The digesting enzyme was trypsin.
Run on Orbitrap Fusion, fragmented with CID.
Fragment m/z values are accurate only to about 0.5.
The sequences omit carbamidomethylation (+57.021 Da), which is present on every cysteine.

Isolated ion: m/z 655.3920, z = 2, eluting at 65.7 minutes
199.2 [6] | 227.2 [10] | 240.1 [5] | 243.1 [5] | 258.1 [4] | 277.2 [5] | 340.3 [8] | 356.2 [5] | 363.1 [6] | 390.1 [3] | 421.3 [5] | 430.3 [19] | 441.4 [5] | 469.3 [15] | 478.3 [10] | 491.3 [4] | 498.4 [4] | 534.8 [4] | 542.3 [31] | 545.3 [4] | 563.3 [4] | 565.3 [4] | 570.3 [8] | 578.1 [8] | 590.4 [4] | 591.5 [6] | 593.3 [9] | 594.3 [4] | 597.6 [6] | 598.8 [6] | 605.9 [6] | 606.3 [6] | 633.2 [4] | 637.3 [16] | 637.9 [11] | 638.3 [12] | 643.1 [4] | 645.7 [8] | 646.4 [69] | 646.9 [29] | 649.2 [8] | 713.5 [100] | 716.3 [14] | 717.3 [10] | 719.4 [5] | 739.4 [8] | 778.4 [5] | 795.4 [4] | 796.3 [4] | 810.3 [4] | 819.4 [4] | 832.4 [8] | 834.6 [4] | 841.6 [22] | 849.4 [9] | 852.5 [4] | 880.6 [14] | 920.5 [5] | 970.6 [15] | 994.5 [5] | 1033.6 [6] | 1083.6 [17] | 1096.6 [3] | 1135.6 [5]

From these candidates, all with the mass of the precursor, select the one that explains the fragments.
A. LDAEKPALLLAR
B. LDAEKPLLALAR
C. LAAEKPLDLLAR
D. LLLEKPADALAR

It's D: LLLEKPADALAR.

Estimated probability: 99%
Ions assigned:
713.5	y7
646.4	parent-H2O++
542.3	y10++
841.6	y8
430.3	y4
1083.6	y10
970.6	y9
469.3	b4
880.6	b8
227.2	b2
340.3	b3
199.2	a2
597.6	b5
421.3	y8++
1135.6	b11
441.4	a4
852.5	a8
545.3	y5